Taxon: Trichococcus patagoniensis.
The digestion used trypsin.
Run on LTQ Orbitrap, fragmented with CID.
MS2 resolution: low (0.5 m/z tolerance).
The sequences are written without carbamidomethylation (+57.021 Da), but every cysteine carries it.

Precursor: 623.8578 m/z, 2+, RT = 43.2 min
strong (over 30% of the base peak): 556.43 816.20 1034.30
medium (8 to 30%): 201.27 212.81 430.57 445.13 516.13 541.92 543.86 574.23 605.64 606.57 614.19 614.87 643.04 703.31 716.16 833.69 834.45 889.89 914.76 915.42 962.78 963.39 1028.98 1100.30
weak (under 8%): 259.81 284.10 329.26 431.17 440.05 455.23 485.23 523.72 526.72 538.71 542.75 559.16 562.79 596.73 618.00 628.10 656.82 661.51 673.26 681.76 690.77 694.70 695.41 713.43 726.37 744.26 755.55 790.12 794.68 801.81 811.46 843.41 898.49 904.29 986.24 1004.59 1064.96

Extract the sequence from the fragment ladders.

With m/z 623.8578 and charge 2+, the precursor has a neutral mass of 1245.701 Da.

y series, read from the C-terminus, beginning at water plus a proton (19.018):
y(n) 445.13: +426.11 = residues left unassigned
y(n) 574.23: +129.10 = E
y(n) 703.31: +129.08 = E
y(n) 816.20: +112.89 = L/I
y(n) 963.39: +147.19 = F
y(n) 1034.30: +70.91 = A
Last y ion to MH+: 212.41 = a gap that could be D + P, or L/I + V

The b series goes from the N-terminus, and its starting value is a proton (1.007):
b2 212.81: +211.80 = a gap that could be D + P, or L/I + V
b3 284.10: +71.29 = A
b4 431.17: +147.07 = F
b6 673.26: +242.09 = a gap that could be E + L/I, or K/Q + N
b8 915.42: +242.16 = a gap that could be E + L/I, or K/Q + N
b10 1100.30: +184.88 = a gap that could be A + N, or G + K/Q
Between the last b ion and the whole peptide (MH+ - H2O): 128.40 = K/Q

Between the cleavages of b 915.42 and y 445.13, by the precursor mass: 112.83 = L/I

The steps fix [211.80 Da]AFLEEL[184.88 Da](K/Q), where a mass stands for residues that they leave open. I and L are not distinguished.

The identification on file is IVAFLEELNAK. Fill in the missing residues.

211.80 Da is IV, whose residues add up to 212.152.
184.88 Da is NA, whose residues add up to 185.080.
The whole peptide comes to 1245.697 Da, against 1245.701 measured.

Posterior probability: 0.99
What each peak is: b2 at 212.81, b3 at 284.10, b4 at 431.17, y4 at 445.13, y5 at 574.23, precursor-18^2 at 614.87, b6 at 673.26, y6 at 703.31, y7 at 816.20, b8 at 915.42, y8 at 963.39, y9 at 1034.30, b10 at 1100.30